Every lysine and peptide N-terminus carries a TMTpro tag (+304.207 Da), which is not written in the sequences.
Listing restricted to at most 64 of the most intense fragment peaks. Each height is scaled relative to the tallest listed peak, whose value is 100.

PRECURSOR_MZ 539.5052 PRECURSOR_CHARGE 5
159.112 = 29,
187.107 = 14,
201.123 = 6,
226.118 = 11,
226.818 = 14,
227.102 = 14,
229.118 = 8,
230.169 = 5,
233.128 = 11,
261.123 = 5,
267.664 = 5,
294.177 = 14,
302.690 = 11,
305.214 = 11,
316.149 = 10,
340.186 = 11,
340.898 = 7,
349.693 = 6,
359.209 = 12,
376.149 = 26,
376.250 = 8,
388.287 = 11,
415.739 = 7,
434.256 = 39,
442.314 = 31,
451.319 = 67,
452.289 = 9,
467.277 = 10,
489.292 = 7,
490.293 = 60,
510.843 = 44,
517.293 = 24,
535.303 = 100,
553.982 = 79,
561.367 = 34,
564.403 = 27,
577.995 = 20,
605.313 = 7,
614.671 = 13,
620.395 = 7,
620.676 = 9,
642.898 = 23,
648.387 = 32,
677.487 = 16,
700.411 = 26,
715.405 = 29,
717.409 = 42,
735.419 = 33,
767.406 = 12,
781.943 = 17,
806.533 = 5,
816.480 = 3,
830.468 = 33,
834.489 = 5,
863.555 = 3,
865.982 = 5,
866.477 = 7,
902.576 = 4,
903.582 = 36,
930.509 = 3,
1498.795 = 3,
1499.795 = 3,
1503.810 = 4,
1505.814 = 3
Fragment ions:
451.319  y1 +K
442.314  y2 2+ +K
510.843  y3 2+ +H
340.898  y3 3+
561.367  y4 2+ +T
642.898  y5 2+ +Y
700.411  y6 2+ +D
467.277  y6 3+
781.943  y7 2+ +Y
830.468  y8 2+ +P
553.982  y8 3+
865.982  y9 2+ +A
930.509  y10 2+ +E
620.676  y10 3+
434.256  b1 +E
535.303  b2 +T
648.387  b3 +I
735.419  b4 +S
834.489  b5 +V
517.293  b2-H2O
717.409  b4-H2O
816.480  b5-H2O
620.395  a3
159.112  int(SV-CO)
187.107  int(SV)
201.123  int(IS)
229.118  int(VE)
233.128  int(PY-CO)
261.123  int(PY)
316.149  int(SVE)
376.149  int(PYD)
305.214  intact tag
866.477  y9 2+ isotope
Interpretation: ETISVEAPYDYTHKK
Probability correct: 99%
Modifications: only the fixed ones
Molecular formula: C104[13C]21H196N22[15N]6O36
Monoisotopic mass: 2692.4894 Da
Precursor error: +0.1 ppm
Explained intensity: 67%
Backbone bonds with an ion: 14 of 14
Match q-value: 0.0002
Protein: Elongation factor G 2 (fusA2, Q6MP77)
Position in protein: 484-498
Measured neutral mass: 2692.490 Da

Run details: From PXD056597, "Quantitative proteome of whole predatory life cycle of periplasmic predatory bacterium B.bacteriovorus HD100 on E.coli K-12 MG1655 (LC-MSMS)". Sample origin: Bdellovibrio bacteriovorus HD100. Conditions of this sample: strain: HD100 and K-12 MG1655; material: cell pellet; genotype: wild type; medium: Ca/HEPES buffer. The peptides come from proteins digested with trypsin. Mass spectrometer: Orbitrap Fusion Lumos.